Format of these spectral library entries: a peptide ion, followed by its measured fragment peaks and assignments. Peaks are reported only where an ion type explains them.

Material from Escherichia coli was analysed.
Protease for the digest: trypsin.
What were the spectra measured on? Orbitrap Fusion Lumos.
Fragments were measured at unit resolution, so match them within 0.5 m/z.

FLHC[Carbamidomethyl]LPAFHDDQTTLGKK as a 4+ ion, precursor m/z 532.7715
(398.23 999) (b3)
(332.18 980) (y3)
(445.25 961) (y4)
(233.18 633) (a2)
(546.35 625) (y5)
(275.23 502) (y2)
(558.24 501) (b4)
(446.24 357) (y4 M+1)
(671.26 348) (b5)
(380.18 317) (b3-H2O)
(677.31 308) (b11 2+)
(257.17 284) (y2-H2O)
(399.17 282) (b3 M+1)
(559.20 242) (b4 M+1)
(314.25 240) (y3-H2O)
(530.23 220) (a4)
Posterior probability: 99%

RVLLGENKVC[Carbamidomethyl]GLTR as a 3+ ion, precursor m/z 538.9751
(606.32 999) (y5)
(705.36 604) (y6)
(175.11 439) (y1)
(668.39 435) (b6)
(482.32 351) (b4)
(607.22 331) (y5 M+1)
(782.41 318) (b7)
(446.24 284) (y4)
(505.33 276) (b9 2+)
(259.12 254) (y2-NH3)
(429.25 233) (y4-NH3)
(669.35 232) (b6 M+1)
(185.13 218) (b3 2+)
(706.33 213) (y6 M+1)
(369.18 190) (b3)
(428.24 190) (y4-H2O)
(483.35 156) (b4 M+1)
(341.22 149) (a3)
(640.42 137) (a6)
(157.08 134) (y1-H2O)
(910.55 125) (b8)
Posterior probability: 99%

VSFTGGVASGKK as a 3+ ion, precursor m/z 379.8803
(120.16 999) (imm. F)
(129.15 921) (y1-H2O)
(159.11 366) (a2)
(490.27 295) (y5)
(419.22 237) (y4)
(703.40 223) (y8)
(147.09 214) (y1)
(332.20 149) (y3)
(275.14 113) (y2)
(804.39 105) (y9)
(169.11 100) (b2-H2O)
(704.34 86) (y8 M+1)
(491.22 73) (y5 M+1)
(805.32 70) (y9 M+1)
Posterior probability: 99%

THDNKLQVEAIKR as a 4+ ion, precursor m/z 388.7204
(175.12 999) (y1)
(303.23 725) (y2)
(450.25 675) (b4-H2O)
(487.29 625) (y4)
(239.17 392) (b2 or y6 3+)
(616.37 361) (y5)
(286.14 300) (y2-NH3)
(416.28 254) (y3)
(354.19 163) (b3)
(157.07 160) (y1-H2O)
(617.33 128) (y5 M+1)
(413.23 108) (y7-H2O 2+)
(598.39 107) (y5-H2O)
(715.35 106) (y6)
(211.09 91) (a2)
(221.08 62) (b2-H2O)
(468.17 61) (b4)
(417.14 60) (y3 M+1)
Posterior probability: 99%

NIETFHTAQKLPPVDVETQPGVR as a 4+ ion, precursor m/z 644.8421
(428.26 999) (y4)
(200.12 795) (a2)
(657.31 389) (y6)
(175.13 354) (y1)
(786.32 291) (y7)
(411.25 263) (y4-NH3)
(647.30 234) (y12 2+)
(429.25 220) (y4 M+1)
(1293.69 194) (y12)
(228.25 172) (b2)
(556.30 156) (y5)
(166.09 156) (y3 2+)
(1000.52 151) (y9)
(885.41 146) (y8)
(658.35 131) (y6 M+1)
(257.14 127) (y2-NH3)
(1294.67 123) (y12 M+1)
(1001.54 108) (y9 M+1)
(1196.67 104) (y11)
(412.27 103) (y4-NH3 M+1)
(331.17 90) (y3)
(1197.50 85) (y11 M+1)
(357.16 82) (b3)
(1099.58 76) (y10)
(787.31 70) (y7 M+1)
(214.69 67) (y4 2+)
(158.05 63) (y1-NH3)
(557.20 63) (y5 M+1)
(314.15 61) (y3-NH3)
(441.23 61) (b4-NH3)
Posterior probability: 99%